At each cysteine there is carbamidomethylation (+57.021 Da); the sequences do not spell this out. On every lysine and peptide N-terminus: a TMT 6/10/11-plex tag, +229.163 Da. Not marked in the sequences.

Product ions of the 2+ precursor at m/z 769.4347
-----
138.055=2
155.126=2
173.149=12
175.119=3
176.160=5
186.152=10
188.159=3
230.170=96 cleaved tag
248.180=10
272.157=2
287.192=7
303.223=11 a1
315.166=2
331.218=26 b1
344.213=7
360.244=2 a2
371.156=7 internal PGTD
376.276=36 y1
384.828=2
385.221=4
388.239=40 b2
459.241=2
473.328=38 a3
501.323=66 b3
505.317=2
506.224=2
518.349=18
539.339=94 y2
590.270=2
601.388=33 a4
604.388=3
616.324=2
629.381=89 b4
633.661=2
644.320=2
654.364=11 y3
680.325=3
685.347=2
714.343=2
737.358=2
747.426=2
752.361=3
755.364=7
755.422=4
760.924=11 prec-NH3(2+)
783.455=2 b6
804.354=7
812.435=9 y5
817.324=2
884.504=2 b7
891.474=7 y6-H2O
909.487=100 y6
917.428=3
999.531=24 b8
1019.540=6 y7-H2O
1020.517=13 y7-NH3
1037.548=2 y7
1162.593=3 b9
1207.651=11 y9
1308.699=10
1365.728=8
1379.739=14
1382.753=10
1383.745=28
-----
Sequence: TGLQPGTDYK (0.99)
Modifications: only the fixed ones; Elemental formula: C63[13C]8H114N14[15N]2O21; Mass error: -0.3 ppm; Measured neutral mass: 1536.855 Da; Termini: one end was not made by the enzyme; Residues whose order the peaks leave open: none

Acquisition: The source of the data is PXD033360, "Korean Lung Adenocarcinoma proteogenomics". The specimen is from Homo sapiens. Experimental condition: material: lung tissue; clinical group: never-smoker lung adenocarcinoma without EGFR or ALK alteration; extract: tryptic peptides, high-pH reversed-phase fraction, global proteome; fraction: 20. Digestion protease: trypsin. Fragmentation was carried out by HCD, with Q Exactive as the instrument.